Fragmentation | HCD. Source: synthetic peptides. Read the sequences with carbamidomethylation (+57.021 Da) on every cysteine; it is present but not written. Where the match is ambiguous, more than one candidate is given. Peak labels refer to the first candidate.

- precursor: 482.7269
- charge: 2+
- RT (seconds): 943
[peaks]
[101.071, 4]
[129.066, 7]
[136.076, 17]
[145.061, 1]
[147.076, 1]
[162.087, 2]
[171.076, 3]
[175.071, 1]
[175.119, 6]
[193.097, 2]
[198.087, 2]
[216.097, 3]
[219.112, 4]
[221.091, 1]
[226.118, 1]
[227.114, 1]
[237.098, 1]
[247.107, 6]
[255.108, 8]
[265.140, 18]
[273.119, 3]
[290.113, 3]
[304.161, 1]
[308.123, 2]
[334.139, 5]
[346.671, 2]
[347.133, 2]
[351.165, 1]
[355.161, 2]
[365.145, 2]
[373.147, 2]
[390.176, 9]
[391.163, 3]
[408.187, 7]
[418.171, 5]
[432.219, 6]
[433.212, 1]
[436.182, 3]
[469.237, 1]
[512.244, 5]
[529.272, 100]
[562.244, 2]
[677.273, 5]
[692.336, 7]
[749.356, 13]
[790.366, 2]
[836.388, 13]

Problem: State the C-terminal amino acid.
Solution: R, arginine.

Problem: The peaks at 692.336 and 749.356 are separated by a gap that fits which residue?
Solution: A gap of 57.020 fits glycine (G), residue mass 57.021.

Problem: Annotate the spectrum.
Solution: 175.12 is y1, 304.16 is y2, 432.22 is y4, 529.27 is y5, 265.14 is y5 2+, 692.34 is y6, 346.67 is y6 2+, 749.36 is y7, 836.39 is y8, 129.07 is b2, 216.10 is b3, 273.12 is b4, 436.18 is b5, 512.24 is y5-NH3, 198.09 is b3-H2O, 255.11 is b4-H2O, 418.17 is b5-H2O, 101.07 is a2, 408.19 is a5, 145.06 is internal SG, 193.10 is internal GY-CO, 221.09 is internal GY, 226.12 is internal PGA, 290.11 is internal SGY-H2O, 308.12 is internal SGY, 355.16 is internal PGAE, 136.08 is immonium Y

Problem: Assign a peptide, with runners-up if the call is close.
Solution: GASGYPGAER
ID confidence: 0.99
Runners-up: none close

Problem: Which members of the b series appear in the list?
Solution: b2, b3, b4 and b5.

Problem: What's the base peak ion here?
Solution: m/z 529.272 corresponds to y5, i.e. the last 5 residues (PGAER), charge 1+.